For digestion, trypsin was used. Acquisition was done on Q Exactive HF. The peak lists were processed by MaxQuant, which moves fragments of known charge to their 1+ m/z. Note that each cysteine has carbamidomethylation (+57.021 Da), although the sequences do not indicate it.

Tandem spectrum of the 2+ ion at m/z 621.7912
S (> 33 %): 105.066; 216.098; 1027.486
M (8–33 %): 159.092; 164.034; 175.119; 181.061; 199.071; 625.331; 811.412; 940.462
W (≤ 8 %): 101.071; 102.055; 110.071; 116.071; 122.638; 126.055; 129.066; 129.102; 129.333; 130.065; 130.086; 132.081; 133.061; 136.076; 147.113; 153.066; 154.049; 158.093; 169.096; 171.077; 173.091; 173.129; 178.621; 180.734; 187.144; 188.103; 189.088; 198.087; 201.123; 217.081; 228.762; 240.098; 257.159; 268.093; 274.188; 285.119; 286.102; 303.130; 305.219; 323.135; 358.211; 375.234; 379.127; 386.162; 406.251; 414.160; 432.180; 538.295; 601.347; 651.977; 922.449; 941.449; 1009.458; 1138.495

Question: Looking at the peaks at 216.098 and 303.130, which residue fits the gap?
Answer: Difference 87.032, in line with serine (S) (residue mass 87.032).

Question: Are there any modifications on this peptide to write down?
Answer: Negative.

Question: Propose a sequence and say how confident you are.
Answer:
* SQSEWSYTVR (firm, 99%)

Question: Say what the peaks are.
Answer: y1 (175.119) | y2 (274.188) | y3 (375.234) | y4 (538.295) | y5 (625.331) | y6 (811.412) | y7 (940.462) | y8 (1027.486) | b2 (216.098) | b3 (303.130) | y1-NH3 (158.093) | y2-NH3 (257.159) | y3-NH3 (358.211) | y7-H2O (922.449) | b2-H2O (198.087) | b2-NH3 (199.071) | b3-H2O (285.119) | b3-NH3 (286.102) | b4-H2O (414.160) | a2 (188.103) | internal TV-CO (173.129) | internal SE-CO (189.088) | internal TV (201.123) | internal SE (217.081) | imm(Q) (101.071) | imm(E) (102.055) | imm(Y) (136.076) | imm(W) (159.092)

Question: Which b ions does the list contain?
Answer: b2 and b3.

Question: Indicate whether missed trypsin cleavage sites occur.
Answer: Count: 0.

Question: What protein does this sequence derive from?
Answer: DRBM domain-containing protein (H16_A1154, Q0KCH6), residues 25 to 34.